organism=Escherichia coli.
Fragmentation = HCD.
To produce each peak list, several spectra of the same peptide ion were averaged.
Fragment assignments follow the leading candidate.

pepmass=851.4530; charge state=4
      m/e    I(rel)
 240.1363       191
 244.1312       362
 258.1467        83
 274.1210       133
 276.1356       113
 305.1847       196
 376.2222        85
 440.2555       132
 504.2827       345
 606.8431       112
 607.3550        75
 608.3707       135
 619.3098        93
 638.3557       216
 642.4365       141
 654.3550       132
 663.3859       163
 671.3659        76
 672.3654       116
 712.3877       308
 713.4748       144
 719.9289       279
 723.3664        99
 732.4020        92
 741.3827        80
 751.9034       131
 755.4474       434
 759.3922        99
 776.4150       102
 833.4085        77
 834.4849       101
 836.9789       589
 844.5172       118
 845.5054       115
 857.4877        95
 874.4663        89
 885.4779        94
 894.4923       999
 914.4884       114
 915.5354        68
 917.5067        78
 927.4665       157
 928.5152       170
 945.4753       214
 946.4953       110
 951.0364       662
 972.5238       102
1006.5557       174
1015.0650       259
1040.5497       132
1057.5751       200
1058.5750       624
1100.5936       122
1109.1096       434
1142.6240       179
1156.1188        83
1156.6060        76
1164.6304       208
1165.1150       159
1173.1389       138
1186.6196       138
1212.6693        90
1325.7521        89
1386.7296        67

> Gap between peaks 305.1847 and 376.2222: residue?
Observed difference: 71.0375. Matching residue: alanine (A). Residue mass: 71.0371.

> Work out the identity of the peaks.
b2-H2O at 240.1363, y6-NH3^2 at 244.1312, b2 at 258.1467, SW internal at 274.1210, y3 at 305.1847, y4 at 376.2222, y6 at 504.2827, y13^2 at 606.8431, y13^2+i at 607.3550, y7 at 619.3098, b6-H2O at 654.3550, y14^2 at 663.3859, b6 at 672.3654, y15^2 at 719.9289, y8 at 732.4020, b7-H2O at 741.3827, y16^2 at 755.4474, b7 at 759.3922, y17^2 at 836.9789, y10-NH3 at 885.4779, y18^2 at 894.4923, b8-H2O at 927.4665, b8 at 945.4753, y19^2 at 951.0364, y20-NH3^2 at 1006.5557, y20^2 at 1015.0650, b9-H2O at 1040.5497, y22-NH3^2 at 1100.5936, y22^2 at 1109.1096, y23-NH3^2 at 1164.6304, b20-H2O^2 at 1165.1150, y23^2 at 1173.1389, b10 at 1186.6196, y13 at 1212.6693

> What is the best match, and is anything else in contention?
EKTLAESWLQTSQLDYAILRPGGLLDGAATGK (confidence 99%)

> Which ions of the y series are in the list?
y3, y4, y6, y7, y8, y13, y14, y15, y16, y17, y18, y19, y20, y22 and y23.

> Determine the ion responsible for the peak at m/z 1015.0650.
What appears at m/z 1015.0650 is y20^2, namely the last 20 residues (QLDYAILRPGGLLDGAATGK), charge 2+.

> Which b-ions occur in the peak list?
b2, b6, b7, b8 and b10.